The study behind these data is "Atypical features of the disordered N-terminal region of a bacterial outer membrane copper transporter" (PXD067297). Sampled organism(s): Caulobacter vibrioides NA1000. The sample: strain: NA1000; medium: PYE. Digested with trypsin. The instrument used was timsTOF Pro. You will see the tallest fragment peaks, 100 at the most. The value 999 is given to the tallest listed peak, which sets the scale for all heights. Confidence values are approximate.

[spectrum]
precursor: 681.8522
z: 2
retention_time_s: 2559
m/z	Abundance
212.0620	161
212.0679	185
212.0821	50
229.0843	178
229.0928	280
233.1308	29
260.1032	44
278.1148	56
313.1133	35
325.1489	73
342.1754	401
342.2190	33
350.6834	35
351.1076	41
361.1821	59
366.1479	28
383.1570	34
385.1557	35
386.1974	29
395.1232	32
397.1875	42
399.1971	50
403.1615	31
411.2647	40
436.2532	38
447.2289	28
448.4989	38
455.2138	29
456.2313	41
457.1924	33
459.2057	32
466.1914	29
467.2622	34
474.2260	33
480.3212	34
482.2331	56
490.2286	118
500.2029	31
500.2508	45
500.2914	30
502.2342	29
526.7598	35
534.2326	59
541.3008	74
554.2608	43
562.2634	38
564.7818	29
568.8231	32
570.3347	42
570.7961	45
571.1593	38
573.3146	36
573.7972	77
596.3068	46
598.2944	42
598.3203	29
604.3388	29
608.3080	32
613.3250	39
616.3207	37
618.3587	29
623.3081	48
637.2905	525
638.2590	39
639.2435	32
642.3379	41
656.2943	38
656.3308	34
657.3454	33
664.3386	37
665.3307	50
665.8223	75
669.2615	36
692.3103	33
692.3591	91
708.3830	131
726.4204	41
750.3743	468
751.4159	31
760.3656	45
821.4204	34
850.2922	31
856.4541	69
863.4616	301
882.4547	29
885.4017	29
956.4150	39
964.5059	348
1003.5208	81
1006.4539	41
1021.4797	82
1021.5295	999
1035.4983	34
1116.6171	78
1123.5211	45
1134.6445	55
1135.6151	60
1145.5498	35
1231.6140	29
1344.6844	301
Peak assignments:
361.18  y3
490.23  y4
637.29  y5
750.37  y6
863.46  y7
964.51  y8
1021.53  y9
229.09  b2
342.18  b3
399.20  b4
500.25  b5
613.33  b6
726.42  b7
1003.52  y9-H2O
1116.62  y10-H2O
1231.61  y11-NH3
616.32  y11-NH3++
212.07  b2-NH3
325.15  b3-NH3
482.23  b5-H2O
596.31  b6-NH3
856.45  b8-NH3
Candidate peptides:
  NNLGTLLFEEGR - 0.99
Precursor mass error: -3.0 ppm; Intensity explained: 54%; Taxon: Caulobacter vibrioides; Observed mass: 1361.690 Da; Residues the ladder does not order: E10-R12